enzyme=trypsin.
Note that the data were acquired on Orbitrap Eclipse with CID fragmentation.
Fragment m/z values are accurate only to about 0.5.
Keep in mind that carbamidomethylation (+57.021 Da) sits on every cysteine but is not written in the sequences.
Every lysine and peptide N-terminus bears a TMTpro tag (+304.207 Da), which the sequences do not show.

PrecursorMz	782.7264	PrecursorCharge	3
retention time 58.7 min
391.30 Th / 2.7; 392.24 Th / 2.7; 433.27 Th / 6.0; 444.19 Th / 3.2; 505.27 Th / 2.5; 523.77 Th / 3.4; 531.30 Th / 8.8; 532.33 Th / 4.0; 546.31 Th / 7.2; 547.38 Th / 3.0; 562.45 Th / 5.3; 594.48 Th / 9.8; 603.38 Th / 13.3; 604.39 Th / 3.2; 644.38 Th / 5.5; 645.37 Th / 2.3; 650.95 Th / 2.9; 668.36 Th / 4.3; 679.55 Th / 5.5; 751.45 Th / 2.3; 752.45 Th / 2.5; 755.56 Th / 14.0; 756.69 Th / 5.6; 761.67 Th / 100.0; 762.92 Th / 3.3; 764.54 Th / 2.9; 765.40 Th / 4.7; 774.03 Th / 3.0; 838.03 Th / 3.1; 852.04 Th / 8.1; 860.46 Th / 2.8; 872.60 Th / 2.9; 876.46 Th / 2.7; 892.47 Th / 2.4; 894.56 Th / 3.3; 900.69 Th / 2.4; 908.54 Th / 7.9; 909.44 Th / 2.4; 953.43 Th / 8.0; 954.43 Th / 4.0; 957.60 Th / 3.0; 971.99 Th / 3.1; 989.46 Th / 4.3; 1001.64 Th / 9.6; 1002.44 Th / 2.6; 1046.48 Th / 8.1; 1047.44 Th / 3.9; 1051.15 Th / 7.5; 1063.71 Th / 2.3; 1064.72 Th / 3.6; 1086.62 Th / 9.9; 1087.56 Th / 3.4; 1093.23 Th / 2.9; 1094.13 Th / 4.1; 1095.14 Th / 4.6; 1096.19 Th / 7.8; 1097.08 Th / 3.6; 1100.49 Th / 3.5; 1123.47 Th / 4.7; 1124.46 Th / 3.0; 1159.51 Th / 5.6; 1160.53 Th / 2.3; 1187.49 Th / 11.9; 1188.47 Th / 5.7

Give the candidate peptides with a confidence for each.
#1 QIGPCEGISM[+15.9949]GDHLWVAR (near certain, 99%)

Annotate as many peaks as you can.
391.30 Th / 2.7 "?"; 392.24 Th / 2.7 "?"; 433.27 Th / 6.0 "b1"; 444.19 Th / 3.2 "?"; 505.27 Th / 2.5 "?"; 523.77 Th / 3.4 "?"; 531.30 Th / 8.8 "y4"; 532.33 Th / 4.0 "y4 13C"; 546.31 Th / 7.2 "b2"; 547.38 Th / 3.0 "b2 13C"; 562.45 Th / 5.3 "?"; 594.48 Th / 9.8 "y10^2"; 603.38 Th / 13.3 "b3"; 604.39 Th / 3.2 "b3 13C"; 644.38 Th / 5.5 "y5"; 645.37 Th / 2.3 "y5 13C"; 650.95 Th / 2.9 "y11^2"; 668.36 Th / 4.3 "?"; 679.55 Th / 5.5 "?"; 751.45 Th / 2.3 "?"; 752.45 Th / 2.5 "?"; 755.56 Th / 14.0 "?"; 756.69 Th / 5.6 "?"; 761.67 Th / 100.0 "?"; 762.92 Th / 3.3 "?"; 764.54 Th / 2.9 "?"; 765.40 Th / 4.7 "?"; 774.03 Th / 3.0 "?"; 838.03 Th / 3.1 "?"; 852.04 Th / 8.1 "b13^2"; 860.46 Th / 2.8 "b5"; 872.60 Th / 2.9 "?"; 876.46 Th / 2.7 "?"; 892.47 Th / 2.4 "?"; 894.56 Th / 3.3 "?"; 900.69 Th / 2.4 "?"; 908.54 Th / 7.9 "b14^2"; 909.44 Th / 2.4 "?"; 953.43 Th / 8.0 "y8"; 954.43 Th / 4.0 "y8 13C"; 957.60 Th / 3.0 "y17^2"; 971.99 Th / 3.1 "?"; 989.46 Th / 4.3 "b6"; 1001.64 Th / 9.6 "b15^2"; 1002.44 Th / 2.6 "?"; 1046.48 Th / 8.1 "b7"; 1047.44 Th / 3.9 "b7 13C"; 1051.15 Th / 7.5 "?"; 1063.71 Th / 2.3 "?"; 1064.72 Th / 3.6 "?"; 1086.62 Th / 9.9 "b17^2"; 1087.56 Th / 3.4 "?"; 1093.23 Th / 2.9 "?"; 1094.13 Th / 4.1 "?"; 1095.14 Th / 4.6 "?"; 1096.19 Th / 7.8 "?"; 1097.08 Th / 3.6 "?"; 1100.49 Th / 3.5 "y9"; 1123.47 Th / 4.7 "?"; 1124.46 Th / 3.0 "?"; 1159.51 Th / 5.6 "b8"; 1160.53 Th / 2.3 "b8 13C"; 1187.49 Th / 11.9 "y10"; 1188.47 Th / 5.7 "y10 13C"

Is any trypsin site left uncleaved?
No missed cleavages.